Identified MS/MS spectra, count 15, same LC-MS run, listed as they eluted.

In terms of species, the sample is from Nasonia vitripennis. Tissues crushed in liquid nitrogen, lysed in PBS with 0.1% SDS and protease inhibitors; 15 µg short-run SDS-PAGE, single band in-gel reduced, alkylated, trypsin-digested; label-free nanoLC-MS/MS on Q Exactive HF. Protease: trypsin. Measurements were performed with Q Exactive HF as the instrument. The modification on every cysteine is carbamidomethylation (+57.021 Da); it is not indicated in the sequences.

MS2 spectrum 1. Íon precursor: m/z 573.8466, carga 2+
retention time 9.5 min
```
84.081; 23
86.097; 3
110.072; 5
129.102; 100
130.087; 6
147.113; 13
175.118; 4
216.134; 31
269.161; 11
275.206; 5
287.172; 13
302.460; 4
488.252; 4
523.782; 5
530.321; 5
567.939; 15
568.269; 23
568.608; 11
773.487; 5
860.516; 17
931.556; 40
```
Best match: SKASTAAAAIKK
Assignment confidence: 99%
Ion assignments: Imm-K-NH3 84.081, Imm-L/I 86.097, y1-H2O 129.102, y1-NH3 130.087, y1 147.113, b2 216.134, b3-H2O 269.161, y2 275.206, b3 287.172, y11(2+) 530.321, y8 773.487, y9 860.516, y10 931.556

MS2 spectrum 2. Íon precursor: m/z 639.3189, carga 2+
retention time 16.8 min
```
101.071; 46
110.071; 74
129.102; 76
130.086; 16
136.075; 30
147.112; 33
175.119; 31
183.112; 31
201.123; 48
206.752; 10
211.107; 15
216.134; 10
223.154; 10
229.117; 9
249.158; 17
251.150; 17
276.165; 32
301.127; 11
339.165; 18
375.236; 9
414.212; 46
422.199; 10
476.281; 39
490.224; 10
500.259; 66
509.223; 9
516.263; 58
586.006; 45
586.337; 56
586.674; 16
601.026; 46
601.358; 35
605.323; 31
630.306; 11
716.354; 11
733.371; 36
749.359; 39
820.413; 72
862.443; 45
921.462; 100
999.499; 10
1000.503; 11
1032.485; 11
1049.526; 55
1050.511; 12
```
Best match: EVQTSQETVTR
Assignment confidence: 99%
Ion assignments: Imm-Q 101.071, y1 175.119, a2 201.123, b2-H2O 211.107, b2 229.117, y2 276.165, b3-H2O 339.165, y3 375.236, y4 476.281, y9-H2O(2+) 516.263, y5 605.323, precursor-H2O(2+) 630.306, y6-NH3 716.354, y6 733.371, y7 820.413, y8 921.462, y9-NH3 1032.485, y9 1049.526

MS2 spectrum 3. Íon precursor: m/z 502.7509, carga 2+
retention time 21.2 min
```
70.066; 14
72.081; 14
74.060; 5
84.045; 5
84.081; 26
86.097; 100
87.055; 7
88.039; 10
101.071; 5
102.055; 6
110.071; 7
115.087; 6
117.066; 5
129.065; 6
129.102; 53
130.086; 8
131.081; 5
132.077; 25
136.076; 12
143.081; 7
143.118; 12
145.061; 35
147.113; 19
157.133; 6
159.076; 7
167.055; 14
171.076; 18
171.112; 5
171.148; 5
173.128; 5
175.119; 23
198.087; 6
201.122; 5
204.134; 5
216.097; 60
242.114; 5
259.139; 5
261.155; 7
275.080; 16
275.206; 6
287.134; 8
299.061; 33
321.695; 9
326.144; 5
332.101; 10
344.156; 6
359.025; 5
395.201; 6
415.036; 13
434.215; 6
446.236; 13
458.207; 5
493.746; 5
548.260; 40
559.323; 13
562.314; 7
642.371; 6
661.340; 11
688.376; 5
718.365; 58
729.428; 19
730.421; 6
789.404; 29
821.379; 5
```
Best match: SGAAGINCVR
Assignment confidence: 99%
Ion assignments: Imm-V 72.081, Imm-L/I 86.097, Imm-N 87.055, int. GA-CO 101.071, int. AA-CO 115.087, a2 117.066, int. GA 129.065, int. AA 143.081, int. GI-CO 143.118, b2 145.061, int. GI 171.112, y1 175.119, b3-H2O 198.087, b3 216.097, a4 259.139, b4 287.134, b5-H2O 326.144, b5 344.156, y7(2+) 395.201, y3 434.215, precursor-H2O(2+) 493.746, y4 548.260, y5 661.340, y6 718.365, y7 789.404
Likely also present: NCGIINANK [z=2] - y1 147.113, y2 261.155, b2 275.080, b3 332.101, y4 446.236, y5 559.323, y7 729.428

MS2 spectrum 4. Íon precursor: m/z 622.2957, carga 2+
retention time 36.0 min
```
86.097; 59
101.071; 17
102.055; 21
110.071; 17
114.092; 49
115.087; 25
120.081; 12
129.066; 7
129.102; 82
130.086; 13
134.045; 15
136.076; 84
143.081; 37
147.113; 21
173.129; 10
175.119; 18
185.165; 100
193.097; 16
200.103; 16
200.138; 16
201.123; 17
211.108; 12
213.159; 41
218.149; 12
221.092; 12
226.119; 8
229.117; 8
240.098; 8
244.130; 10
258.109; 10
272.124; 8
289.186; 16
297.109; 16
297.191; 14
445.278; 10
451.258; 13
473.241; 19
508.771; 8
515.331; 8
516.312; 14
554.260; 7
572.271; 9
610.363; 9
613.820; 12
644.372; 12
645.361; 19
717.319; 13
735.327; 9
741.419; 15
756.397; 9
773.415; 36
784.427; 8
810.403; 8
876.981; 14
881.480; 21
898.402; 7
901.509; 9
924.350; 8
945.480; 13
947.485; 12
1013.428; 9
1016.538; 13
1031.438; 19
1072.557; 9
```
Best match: LVEQAKDYYD
Assignment confidence: 90%
Ion assignments: Imm-L/I 86.097, Imm-Q 101.071, Imm-E 102.055, y1 134.045, Imm-Y 136.076, a2 185.165, b2 213.159, y2 297.109, b7 784.427, b8 947.485, y8-H2O 1013.428, y8 1031.438

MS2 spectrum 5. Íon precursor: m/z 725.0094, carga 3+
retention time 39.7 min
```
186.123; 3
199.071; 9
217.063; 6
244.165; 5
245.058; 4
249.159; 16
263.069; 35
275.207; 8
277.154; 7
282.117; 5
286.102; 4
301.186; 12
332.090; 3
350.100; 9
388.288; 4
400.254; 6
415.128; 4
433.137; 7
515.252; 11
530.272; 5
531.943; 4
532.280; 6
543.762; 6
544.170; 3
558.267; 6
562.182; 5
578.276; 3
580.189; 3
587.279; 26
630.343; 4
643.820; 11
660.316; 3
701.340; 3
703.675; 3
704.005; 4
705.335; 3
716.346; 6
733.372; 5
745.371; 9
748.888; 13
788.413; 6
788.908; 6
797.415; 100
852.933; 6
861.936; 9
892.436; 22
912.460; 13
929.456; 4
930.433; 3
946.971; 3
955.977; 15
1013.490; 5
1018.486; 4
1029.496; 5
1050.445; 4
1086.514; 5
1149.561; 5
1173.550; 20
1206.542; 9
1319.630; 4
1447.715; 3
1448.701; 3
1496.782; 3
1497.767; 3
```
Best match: M[Oxidation]DSTEPPYSEARFEEIKK
Assignment confidence: 90%
Ion assignments: b2-CH4SO 199.071, b2-H2O 245.058, b2 263.069, y2 275.207, b3-CH4SO 286.102, b3-H2O 332.090, b3 350.100, y3 388.288, b4-H2O 433.137, b5-H2O 562.182, b5 580.189, precursor-CH4SO(3+) 703.675, precursor-CH4SO(3+) 13C 704.005, y12(2+) 748.888, y13-H2O(2+) 788.413, y13-NH3(2+) 788.908, y13(2+) 797.415, y14-H2O(2+) 852.933, y14(2+) 861.936, y15(2+) 912.460, y16-H2O(2+) 946.971, y16(2+) 955.977, y17(2+) 1013.490, y12 1496.782

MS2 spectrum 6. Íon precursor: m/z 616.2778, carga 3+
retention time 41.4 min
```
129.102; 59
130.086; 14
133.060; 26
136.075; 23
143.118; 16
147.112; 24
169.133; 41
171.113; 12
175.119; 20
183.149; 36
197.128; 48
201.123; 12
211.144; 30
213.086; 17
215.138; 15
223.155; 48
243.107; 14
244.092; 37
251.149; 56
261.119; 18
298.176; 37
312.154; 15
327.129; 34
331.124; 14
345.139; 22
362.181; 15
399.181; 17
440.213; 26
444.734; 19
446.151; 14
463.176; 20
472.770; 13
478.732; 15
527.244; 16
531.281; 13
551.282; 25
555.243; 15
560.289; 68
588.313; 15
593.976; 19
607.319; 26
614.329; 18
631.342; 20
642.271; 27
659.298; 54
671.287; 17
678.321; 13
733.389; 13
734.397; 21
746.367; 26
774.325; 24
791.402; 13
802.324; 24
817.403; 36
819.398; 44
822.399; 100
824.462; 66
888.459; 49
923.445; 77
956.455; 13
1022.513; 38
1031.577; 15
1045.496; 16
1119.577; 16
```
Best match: NGSFHQMPMADAEGNIK
Assignment confidence: 90%
Ion assignments: y1-H2O 129.102, y1-NH3 130.086, y1 147.112, y6 631.342, b6 671.287, y7 746.367, b7 802.324, y8 817.403, y10 1045.496
Likely also present: HLEINPDHPIM[Oxidation]ENLR [z=3] - y1 175.119, b2 251.149, b5 607.319, y5 678.321, y6 791.402, b7 819.398, y7 888.459, b8 956.455

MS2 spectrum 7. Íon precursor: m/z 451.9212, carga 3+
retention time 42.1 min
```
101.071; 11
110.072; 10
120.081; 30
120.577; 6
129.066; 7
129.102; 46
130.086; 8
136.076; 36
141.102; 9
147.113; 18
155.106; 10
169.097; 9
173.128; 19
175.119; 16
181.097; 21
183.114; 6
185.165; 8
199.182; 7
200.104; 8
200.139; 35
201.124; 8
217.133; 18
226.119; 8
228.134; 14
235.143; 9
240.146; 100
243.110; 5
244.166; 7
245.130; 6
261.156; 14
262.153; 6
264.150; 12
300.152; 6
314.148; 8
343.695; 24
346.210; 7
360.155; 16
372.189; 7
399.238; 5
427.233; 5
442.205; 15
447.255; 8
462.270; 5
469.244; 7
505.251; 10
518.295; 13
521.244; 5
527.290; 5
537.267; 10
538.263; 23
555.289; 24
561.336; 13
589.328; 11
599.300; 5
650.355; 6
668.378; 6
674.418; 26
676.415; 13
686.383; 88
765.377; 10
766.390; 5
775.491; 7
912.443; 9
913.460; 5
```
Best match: GAAQNIIPAATGAAK
Assignment confidence: 99%
Ion assignments: a2 101.071, b2 129.066, y1-H2O 129.102, y1-NH3 130.086, y1 147.113, b3 200.104, y2-H2O 200.139, y2-NH3 201.124, int. AQN 314.148, y8(2+) 343.695, y4 346.210, int. AQNI 427.233, b5 442.205, y5 447.255, int. PAATGA 469.244, y6 518.295, a6 527.290, b6-NH3 538.263, b6 555.289, y7 589.328, b7-H2O 650.355, b7 668.378, y8 686.383

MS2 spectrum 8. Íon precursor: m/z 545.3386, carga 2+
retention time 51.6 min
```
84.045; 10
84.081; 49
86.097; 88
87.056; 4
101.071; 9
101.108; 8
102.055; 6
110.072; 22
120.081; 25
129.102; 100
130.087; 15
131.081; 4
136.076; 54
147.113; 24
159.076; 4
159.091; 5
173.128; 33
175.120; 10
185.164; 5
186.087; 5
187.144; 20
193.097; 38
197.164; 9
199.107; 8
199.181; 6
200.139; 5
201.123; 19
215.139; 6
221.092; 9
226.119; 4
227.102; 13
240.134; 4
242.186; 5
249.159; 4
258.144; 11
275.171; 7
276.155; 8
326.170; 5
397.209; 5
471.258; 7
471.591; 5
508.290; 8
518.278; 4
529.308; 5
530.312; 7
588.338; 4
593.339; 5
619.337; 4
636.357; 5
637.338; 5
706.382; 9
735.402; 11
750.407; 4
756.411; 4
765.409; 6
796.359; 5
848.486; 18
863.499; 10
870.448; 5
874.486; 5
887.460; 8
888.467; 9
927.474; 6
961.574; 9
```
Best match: KLLFEAIGAK
Assignment confidence: 99%
Ion assignments: Imm-E-H2O 84.045, Imm-K-NH3 84.081, Imm-L/I 86.097, a1 101.108, Imm-E 102.055, Imm-F 120.081, y1-H2O 129.102, y1-NH3 130.087, y1 147.113, y2-H2O 200.139, y2-NH3 201.123, b2 242.186, y3-NH3 258.144, y3 275.171, y6 588.338, y7 735.402, y8 848.486, y9 961.574

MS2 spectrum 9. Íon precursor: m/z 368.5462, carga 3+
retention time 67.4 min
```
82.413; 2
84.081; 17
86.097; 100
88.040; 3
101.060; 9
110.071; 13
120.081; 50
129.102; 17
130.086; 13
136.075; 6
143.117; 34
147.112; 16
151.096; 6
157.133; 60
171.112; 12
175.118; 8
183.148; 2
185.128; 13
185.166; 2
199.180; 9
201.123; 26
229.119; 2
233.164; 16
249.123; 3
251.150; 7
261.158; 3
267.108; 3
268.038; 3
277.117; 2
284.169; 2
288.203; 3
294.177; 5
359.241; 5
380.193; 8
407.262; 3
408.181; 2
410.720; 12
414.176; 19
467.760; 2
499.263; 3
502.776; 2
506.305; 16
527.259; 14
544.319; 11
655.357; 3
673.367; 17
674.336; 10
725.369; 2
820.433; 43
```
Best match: VAIFEHLFK
Assignment confidence: 99%
Ion assignments: Imm-K-NH3 84.081, Imm-L/I 86.097, Imm-H 110.071, Imm-F 120.081, y1-H2O 129.102, y1-NH3 130.086, a2 143.117, y1 147.112, int. AI-CO 157.133, b2 171.112, int. AI 185.128, int. IF-CO 233.164, int. FE-CO 249.123, int. HL 251.150, int. IF 261.158, int. EH 267.108, int. FE 277.117, y2 294.177, int. EHL 380.193, y3 407.262, y6(2+) 410.720, int. FEH 414.176, y8(2+) 502.776, int. IFEH 527.259, y4 544.319, y5-H2O 655.357, y5 673.367, y6 820.433

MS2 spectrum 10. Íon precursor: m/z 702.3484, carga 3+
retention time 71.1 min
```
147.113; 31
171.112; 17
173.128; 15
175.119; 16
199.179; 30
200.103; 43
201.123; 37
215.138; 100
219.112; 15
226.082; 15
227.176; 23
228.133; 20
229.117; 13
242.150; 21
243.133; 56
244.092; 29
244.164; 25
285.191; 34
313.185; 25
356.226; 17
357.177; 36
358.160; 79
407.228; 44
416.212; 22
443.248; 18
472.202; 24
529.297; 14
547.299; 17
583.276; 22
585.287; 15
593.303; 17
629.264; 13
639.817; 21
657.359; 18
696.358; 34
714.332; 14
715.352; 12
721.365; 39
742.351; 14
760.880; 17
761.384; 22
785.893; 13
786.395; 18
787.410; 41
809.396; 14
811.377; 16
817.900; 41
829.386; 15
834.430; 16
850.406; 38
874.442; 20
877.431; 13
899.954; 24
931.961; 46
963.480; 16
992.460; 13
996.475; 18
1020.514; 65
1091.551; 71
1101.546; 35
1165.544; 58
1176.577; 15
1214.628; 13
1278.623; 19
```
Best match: LEDINELIGNCLSSPM[Oxidation]RK
Assignment confidence: 99%
Ion assignments: y1 147.113, a2 215.138, b2 243.133, int. INE 357.177, b3 358.160, int. EDIN 472.202, y4 547.299, y10(2+) 583.276, b5 585.287, y11(2+) 639.817, y12(2+) 696.358, b6 714.332, y6 721.365, y13(2+) 760.880, y13(2+) 13C 761.384, b7-H2O 809.396, y14(2+) 817.900, y15(2+) 874.442, y16-CH4SO(2+) 899.954, y16(2+) 931.961, y17(2+) 996.475, y10-CH4SO 1101.546, y10 1165.544, y11-CH4SO 1214.628, y11 1278.623
Likely also present: AAGLAGIEQWPYK [z=2] - b3 200.103, b4 313.185, y3 407.228, y4 593.303, y6 850.406, y8 1020.514, y9 1091.551

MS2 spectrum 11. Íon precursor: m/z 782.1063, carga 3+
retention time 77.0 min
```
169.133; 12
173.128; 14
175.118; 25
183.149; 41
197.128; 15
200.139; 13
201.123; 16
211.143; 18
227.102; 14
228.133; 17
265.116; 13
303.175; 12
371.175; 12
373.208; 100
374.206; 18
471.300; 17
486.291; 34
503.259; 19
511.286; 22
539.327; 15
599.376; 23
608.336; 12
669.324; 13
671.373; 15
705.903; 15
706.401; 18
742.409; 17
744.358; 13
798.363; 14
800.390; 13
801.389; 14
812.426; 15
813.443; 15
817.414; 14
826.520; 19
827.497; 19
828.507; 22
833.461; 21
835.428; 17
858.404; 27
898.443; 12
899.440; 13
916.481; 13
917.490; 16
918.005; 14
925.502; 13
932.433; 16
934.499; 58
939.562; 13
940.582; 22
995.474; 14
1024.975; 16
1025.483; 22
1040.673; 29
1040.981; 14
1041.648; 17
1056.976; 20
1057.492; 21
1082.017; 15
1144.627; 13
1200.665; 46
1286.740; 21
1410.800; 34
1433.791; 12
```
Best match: VPKGEPPQTPICTLNILLPEK
Assignment confidence: 90%
Ion assignments: a2 169.133, b2 197.128, int. PIC 371.175, y3 373.208, y4 486.291, b5 511.286, y5 599.376, b6 608.336, y12(2+) 705.903, y12(2+) 13C 706.401, b9-H2O 916.481, b9 934.499, b11 1144.627, y10 1200.665, y12 1410.800

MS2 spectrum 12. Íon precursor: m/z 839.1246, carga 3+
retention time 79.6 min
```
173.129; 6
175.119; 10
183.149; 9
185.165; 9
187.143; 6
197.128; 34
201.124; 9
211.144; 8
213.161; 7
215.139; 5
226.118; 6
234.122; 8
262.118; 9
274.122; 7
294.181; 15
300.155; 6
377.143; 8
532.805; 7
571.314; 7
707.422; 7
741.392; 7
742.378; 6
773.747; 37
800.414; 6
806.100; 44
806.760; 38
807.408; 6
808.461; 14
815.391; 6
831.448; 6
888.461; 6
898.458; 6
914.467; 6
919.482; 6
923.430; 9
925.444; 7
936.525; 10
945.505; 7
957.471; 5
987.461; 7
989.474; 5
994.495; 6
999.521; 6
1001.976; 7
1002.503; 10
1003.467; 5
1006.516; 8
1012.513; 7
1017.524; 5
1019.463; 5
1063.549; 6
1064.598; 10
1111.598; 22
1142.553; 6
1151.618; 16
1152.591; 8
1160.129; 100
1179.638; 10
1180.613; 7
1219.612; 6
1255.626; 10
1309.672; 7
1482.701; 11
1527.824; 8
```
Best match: VPPPINQFTQTLDKQTATQLFK
Assignment confidence: 90%
Ion assignments: b2 197.128, b3 294.181, y9(2+) 532.805, y6 707.422, y20(3+) 773.747, y21(3+) 806.100, y7 808.461, y8-NH3 919.482, y8 936.525, y17(2+) 1006.516, y9 1064.598, b20(2+) 1111.598, y20-NH3(2+) 1151.618, y20(2+) 1160.129, y10 1179.638

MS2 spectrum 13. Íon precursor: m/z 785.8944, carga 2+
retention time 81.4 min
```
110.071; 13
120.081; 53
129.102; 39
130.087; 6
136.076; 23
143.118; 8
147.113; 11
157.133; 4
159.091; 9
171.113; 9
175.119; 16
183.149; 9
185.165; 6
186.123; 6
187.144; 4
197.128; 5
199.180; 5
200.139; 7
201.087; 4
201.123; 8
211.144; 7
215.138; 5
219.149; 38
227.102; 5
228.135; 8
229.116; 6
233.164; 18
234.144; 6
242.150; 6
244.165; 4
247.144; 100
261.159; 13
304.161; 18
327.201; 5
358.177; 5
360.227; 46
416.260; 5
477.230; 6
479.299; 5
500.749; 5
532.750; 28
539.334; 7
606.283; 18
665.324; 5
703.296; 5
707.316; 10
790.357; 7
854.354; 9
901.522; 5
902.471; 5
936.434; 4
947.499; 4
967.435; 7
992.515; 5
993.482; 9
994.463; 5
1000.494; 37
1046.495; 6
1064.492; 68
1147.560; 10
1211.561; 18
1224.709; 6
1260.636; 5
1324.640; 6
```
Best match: VFLFPLM[Oxidation]TEDQSK
Assignment confidence: 99%
Ion assignments: Imm-F 120.081, y1-H2O 129.102, y1-NH3 130.087, y1 147.113, int. PL-CO 183.149, int. PL 211.144, a2 219.149, int. FL-CO 233.164, y2 234.144, b2 247.144, int. FL 261.159, int. PLM[Oxidation] 358.177, b3 360.227, y4 477.230, y9-CH4SO(2+) 500.749, y9(2+) 532.750, int. PLM[Oxidation]TED 703.296, y6 707.316, y7-CH4SO 790.357, y7 854.354, b8-CH4SO 901.522, b8-H2O 947.499, y8 967.435, y9-CH4SO 1000.494, y9 1064.492, y10-CH4SO 1147.560, y10 1211.561, y11 1324.640

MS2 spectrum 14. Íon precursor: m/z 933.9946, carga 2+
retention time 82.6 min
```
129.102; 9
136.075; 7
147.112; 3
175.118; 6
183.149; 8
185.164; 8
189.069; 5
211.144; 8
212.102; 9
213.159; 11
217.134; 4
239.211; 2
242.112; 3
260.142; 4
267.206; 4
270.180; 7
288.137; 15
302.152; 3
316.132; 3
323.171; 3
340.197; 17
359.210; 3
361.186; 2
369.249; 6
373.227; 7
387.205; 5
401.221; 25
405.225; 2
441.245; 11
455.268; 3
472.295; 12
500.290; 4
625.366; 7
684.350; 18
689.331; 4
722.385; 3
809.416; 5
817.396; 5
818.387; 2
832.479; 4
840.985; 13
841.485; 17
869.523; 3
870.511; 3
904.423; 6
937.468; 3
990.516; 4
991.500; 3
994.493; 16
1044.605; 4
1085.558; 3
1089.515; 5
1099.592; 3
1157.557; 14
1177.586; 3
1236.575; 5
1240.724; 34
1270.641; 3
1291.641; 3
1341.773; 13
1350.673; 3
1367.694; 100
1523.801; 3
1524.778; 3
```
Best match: LVMGVPLYGQSFSLAER
Assignment confidence: 99%
Ion assignments: Imm-Y 136.075, y1 175.118, int. PL-CO 183.149, a2 185.164, int. MG 189.069, int. PL 211.144, b2 213.159, int. VMG 288.137, a4 373.227, int. VMGV 387.205, b4 401.221, a5 472.295, b5 500.290, y12(2+) 684.350, y6 722.385, y7 809.416, y8 937.468, y9 994.493, y10 1157.557, y11 1270.641, y12-NH3 1350.673, y12 1367.694
Likely also present: SGPFGQIFRPDNFVFGQSGAGNNWAK [z=3] - y1 147.112, b3 242.112, y6 689.331, y8 817.396, y9 904.423, b9 990.516, y12 1236.575

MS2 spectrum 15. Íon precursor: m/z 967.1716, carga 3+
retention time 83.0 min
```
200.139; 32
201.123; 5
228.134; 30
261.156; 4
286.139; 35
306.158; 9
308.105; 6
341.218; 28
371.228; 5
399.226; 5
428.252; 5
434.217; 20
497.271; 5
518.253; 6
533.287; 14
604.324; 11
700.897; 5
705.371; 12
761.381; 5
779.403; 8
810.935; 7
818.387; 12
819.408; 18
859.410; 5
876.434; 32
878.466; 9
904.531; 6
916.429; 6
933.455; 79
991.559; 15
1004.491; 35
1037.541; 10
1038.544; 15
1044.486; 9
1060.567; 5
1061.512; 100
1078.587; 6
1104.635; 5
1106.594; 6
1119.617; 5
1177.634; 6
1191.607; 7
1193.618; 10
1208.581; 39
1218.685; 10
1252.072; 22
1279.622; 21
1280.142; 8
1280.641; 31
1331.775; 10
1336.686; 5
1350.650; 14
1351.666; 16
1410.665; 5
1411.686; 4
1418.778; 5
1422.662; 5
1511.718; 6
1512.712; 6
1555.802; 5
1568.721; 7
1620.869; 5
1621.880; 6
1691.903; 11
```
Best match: NLISSPLSAHVVLSMAAFGAGGNTAVQMR
Assignment confidence: 99%
Ion assignments: a2 200.139, int. IS 201.123, b2 228.134, y2 306.158, b3 341.218, b4 428.252, y3 434.217, b5-H2O 497.271, y4 533.287, y5 604.324, b14-H2O(2+) 700.897, y6 705.371, b16(2+) 810.935, y7 819.408, y8-NH3 859.410, y8 876.434, y9-NH3 916.429, y9 933.455, y10 1004.491, y11-NH3 1044.486, y11 1061.512, b11 1119.617, y12 1208.581, b12 1218.685, y13 1279.622, y26(2+) 1280.142, b13 1331.775, y27(2+) 1336.686, y14 1350.650, b14 1418.778, y16 1568.721, b16 1620.869, b16 13C 1621.880, b17 1691.903